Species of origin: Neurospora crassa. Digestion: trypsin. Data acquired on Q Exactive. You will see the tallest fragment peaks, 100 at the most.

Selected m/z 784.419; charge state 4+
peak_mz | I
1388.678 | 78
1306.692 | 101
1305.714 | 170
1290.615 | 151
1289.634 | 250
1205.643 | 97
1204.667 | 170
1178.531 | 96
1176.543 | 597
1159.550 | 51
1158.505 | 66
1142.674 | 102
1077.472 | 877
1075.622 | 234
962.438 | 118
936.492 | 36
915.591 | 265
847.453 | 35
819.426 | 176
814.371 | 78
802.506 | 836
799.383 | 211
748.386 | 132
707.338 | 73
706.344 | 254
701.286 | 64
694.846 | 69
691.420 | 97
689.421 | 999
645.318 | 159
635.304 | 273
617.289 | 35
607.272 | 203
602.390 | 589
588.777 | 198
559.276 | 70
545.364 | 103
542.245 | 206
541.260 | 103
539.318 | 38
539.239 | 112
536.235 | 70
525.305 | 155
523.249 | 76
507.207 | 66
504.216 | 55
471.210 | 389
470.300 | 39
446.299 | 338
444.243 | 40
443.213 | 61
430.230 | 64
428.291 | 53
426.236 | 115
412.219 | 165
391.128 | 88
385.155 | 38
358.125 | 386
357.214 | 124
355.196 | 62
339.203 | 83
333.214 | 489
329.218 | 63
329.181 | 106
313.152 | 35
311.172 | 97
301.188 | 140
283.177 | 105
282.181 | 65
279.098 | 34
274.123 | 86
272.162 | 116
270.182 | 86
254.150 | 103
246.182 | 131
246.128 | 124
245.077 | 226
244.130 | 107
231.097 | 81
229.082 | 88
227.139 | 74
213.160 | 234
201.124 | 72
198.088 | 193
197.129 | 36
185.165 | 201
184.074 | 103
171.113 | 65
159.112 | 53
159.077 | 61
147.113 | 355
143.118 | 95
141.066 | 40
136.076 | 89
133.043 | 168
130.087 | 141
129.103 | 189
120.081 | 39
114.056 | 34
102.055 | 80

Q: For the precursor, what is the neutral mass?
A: In daltons, 3133.647, from (m/z − 1.00728) × 4.

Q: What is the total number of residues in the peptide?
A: The peptide is 29 residues long.

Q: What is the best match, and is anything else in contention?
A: [Acetyl]-ADEIAKEYDVIVLGTGLTEC[Carbamidomethyl]ILSGVLSVK (confidence 99%)

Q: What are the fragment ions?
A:
102.055	imm(E)
114.056	b1
129.103	y1-H2O
130.087	y1-NH3
133.043	imm(C(cam))
136.076	imm(Y)
141.066	int. GT-H2O
143.118	int. LG-CO
147.113	y1
159.077	int. GT
171.113	int. LG
185.165	int. VI-CO
201.124	int. LS
213.160	int. VI
229.082	b2
231.097	int. TE
244.130	int. SGV
245.077	int. DE
246.128	int. C[Carbamidomethyl]I-CO
246.182	y2
254.150	int. LGT-H2O
270.182	int. VLG
272.162	int. LGT
274.123	int. C[Carbamidomethyl]I
279.098	int. YD
311.172	int. AKE-H2O
329.181	int. AKE
333.214	y3
357.214	int. LSGV
358.125	b3
391.128	int. TEC[Carbamidomethyl]
428.291	y4-H2O
443.213	a4
446.299	y4
471.210	b4
504.216	int. LTEC[Carbamidomethyl]
507.207	int. EYDV
536.235	int. KEYD
539.239	b9++
542.245	b5
545.364	y5
588.777	b10++
602.390	y6
645.318	b11++
689.421	y7
694.846	b12++
799.383	b7
802.506	y8
915.591	y9
962.438	b8
1075.622	y10
1077.472	b9
1176.543	b10
1204.667	y11
1289.634	b11
1305.714	y12